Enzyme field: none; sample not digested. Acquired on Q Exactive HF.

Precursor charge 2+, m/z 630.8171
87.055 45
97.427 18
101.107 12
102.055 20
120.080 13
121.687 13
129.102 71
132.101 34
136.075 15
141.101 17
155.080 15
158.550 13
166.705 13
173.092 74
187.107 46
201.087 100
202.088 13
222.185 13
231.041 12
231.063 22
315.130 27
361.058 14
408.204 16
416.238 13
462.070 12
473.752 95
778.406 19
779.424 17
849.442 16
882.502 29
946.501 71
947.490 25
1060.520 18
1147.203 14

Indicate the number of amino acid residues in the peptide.
11 residues.

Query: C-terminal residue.
Leucine or isoleucine [L/I].

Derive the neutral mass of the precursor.
Neutral mass = 2 × (m/z − 1.00728) = 1259.620 Da.

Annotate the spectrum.
| m/z | ion |
|---|---|
| 132.101 | y1 +L |
| 778.406 | y6 |
| 849.442 | y7 +A |
| 946.501 | y8 +P |
| 473.752 | y8++ |
| 201.087 | b2 +AE |
| 315.130 | b3 +N |
| 882.502 | y8-CH4SO |
| 173.092 | a2 |
| 87.055 | imm. N |
| 102.055 | imm. E |
| 202.088 | b2 isotope |

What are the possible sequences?
AENPAM[Oxidation]TRELL (99%)

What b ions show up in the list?
b2 and b3.